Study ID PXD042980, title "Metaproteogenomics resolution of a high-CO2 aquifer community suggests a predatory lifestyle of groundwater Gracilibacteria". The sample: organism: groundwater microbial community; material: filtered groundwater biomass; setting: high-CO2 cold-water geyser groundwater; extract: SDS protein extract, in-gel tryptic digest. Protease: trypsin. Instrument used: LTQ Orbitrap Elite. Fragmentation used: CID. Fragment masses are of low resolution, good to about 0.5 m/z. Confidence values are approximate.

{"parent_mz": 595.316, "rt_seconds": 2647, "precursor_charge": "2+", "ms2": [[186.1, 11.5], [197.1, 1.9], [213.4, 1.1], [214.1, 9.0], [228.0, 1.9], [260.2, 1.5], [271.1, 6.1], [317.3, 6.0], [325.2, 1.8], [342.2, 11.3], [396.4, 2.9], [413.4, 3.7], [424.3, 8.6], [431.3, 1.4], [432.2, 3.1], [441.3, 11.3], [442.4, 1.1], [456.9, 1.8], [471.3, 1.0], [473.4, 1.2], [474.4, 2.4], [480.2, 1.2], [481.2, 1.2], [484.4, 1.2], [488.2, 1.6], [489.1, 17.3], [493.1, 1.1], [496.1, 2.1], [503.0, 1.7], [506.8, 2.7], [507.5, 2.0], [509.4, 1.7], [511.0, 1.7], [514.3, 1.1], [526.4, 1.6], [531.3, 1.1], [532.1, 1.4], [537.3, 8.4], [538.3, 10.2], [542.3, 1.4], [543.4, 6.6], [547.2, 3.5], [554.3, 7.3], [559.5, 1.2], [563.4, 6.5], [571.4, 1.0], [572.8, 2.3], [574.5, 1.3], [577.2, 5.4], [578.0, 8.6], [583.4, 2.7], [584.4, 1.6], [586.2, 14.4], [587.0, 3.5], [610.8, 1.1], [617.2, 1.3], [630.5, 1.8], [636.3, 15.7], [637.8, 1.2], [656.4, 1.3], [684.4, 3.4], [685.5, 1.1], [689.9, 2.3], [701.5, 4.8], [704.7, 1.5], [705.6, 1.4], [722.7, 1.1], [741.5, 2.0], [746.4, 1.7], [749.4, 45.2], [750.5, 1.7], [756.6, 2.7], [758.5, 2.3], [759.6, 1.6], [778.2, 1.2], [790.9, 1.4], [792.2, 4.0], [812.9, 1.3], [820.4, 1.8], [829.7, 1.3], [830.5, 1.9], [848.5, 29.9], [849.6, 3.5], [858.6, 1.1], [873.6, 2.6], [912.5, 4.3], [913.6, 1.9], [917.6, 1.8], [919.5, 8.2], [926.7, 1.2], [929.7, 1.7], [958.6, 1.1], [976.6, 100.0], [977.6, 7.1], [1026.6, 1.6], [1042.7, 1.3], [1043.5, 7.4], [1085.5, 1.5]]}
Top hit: NVGAVLM(+15.99)GDGLK [secure, 99%]
Theoretical neutral mass: 1188.6173 Da
Bonds covered: 10 of 11
Precursor neutral mass: 1188.617 Da
Fragment annotation: a2+ at 186.1, b2+ at 214.1, b3+ at 271.1, y3+ at 317.3, b4+ at 342.2, a5+ at 413.4, b5-NH3+ at 424.3, y4+ at 432.2, b5+ at 441.3, b5+ isotope at 442.4, y5+ or y10++ at 489.1, b6-NH3+ at 537.3, y11++ at 538.3, b6+ at 554.3, precursor-H2O++ at 586.2, y6+ at 636.3, b7-NH3+ at 684.4, b7-NH3+ isotope at 685.5, b7+ at 701.5, b8-NH3+ at 741.5, y7+ at 749.4, y7+ isotope at 750.5, b8+ at 758.5, y8+ at 848.5, y8+ isotope at 849.6, b10-H2O+ at 912.5, b10-H2O+ isotope at 913.6, y9+ at 919.5, y10+ at 976.6, y10+ isotope at 977.6, b11+ at 1043.5